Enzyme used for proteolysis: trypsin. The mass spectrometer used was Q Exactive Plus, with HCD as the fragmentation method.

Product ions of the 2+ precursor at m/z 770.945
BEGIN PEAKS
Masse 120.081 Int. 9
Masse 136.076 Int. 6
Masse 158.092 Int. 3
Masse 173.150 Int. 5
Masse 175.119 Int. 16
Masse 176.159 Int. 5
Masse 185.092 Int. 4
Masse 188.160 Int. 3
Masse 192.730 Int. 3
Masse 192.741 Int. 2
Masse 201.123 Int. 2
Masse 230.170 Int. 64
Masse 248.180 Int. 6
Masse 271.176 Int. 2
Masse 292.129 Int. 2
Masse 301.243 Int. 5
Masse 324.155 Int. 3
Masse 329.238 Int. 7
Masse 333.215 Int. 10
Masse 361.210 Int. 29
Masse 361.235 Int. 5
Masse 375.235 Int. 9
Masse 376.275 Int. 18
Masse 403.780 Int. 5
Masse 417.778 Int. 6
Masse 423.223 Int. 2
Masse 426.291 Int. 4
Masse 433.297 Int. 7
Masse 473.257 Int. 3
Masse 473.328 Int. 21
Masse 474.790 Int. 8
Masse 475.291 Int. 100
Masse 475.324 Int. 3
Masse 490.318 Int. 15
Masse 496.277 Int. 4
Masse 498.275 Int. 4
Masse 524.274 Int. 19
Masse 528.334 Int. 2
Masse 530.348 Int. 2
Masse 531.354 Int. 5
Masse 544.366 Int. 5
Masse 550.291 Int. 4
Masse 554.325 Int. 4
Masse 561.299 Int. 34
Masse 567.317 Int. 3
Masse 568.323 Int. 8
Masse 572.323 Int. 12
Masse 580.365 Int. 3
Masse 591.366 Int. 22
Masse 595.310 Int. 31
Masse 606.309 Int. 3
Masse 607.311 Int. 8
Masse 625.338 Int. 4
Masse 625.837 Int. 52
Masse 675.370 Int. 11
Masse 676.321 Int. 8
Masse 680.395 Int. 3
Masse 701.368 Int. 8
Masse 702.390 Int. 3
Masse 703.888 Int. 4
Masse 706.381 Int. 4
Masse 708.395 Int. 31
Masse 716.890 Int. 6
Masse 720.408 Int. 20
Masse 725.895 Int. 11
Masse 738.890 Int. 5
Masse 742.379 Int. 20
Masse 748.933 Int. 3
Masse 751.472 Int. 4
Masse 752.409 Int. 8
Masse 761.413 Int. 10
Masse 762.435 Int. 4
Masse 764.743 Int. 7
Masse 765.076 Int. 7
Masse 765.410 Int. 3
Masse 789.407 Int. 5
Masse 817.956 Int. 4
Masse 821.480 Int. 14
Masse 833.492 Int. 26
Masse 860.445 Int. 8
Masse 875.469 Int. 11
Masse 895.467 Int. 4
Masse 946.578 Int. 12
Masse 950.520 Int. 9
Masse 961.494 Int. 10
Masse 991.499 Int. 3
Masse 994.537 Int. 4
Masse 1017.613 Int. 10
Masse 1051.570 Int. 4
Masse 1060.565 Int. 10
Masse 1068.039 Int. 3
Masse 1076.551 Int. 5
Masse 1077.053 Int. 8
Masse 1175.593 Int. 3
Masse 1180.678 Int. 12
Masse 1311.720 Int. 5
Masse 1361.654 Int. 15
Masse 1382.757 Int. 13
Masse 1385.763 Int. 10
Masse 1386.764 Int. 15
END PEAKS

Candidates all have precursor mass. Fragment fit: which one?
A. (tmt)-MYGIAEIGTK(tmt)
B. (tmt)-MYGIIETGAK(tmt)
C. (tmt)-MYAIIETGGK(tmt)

Option C: (tmt)-MYAIIETGGK(tmt).

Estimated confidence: confident
Assigned peaks:
y1 376.275
y2 433.297
y3 490.318
y4 591.366
y5 720.408
y6 833.492
y7 946.578
y8 1017.613
y9 1180.678
b1 361.210
b2 524.274
b3 595.310
b4 708.395
b5 821.480
b6 950.520
b7 1051.570
a1 333.215
a2 496.277
a3 567.317
a4 680.395
p-NH3++ 762.435
immonium Y 136.076
cleaved tag 230.170
Looks chimeric with: (tmt)-DQVPPEVFTTEYQAPK(tmt) (3+), giving b2 473.257, y2 473.328, y3 544.366, b3 572.323, b6 895.467, b7 994.537